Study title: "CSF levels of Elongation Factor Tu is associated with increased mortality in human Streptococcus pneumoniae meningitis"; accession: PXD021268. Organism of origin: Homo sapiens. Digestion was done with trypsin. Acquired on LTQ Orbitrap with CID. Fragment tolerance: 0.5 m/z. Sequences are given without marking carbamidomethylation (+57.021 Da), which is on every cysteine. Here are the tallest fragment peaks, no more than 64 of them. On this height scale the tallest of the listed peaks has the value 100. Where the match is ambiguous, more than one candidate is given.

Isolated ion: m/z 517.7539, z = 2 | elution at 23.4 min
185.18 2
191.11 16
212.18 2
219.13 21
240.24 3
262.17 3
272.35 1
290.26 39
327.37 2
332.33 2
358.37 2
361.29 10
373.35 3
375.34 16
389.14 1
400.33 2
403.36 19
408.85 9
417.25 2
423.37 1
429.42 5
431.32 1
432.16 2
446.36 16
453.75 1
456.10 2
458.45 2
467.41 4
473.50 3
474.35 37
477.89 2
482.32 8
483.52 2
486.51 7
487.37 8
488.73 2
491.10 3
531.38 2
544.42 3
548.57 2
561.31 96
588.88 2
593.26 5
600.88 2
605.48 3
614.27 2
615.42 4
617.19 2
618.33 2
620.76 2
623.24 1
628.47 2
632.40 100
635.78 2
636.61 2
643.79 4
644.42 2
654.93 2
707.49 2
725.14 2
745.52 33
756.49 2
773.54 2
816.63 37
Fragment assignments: 191.11 a2, 219.13 b2, 262.17 a3, 290.26 b3, 373.35 y6^2+, 375.34 a4, 403.36 y3, 408.85 y7^2+, 487.37 b5-17, 531.38 y4, 632.40 y5, 745.52 y6, 816.63 y7
First choice: M[Oxidation]AALTQDIR [95%]
Formula: C42H75N13O15S
Mass error: -28.4 ppm
Backbone bonds with an ion: 5 of 8
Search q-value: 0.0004
Source protein: Transferrin receptor protein 2 (TFR2, Q9UP52)
Residues: 172-180
Residues whose order the peaks leave open: M1-A2, D7-R9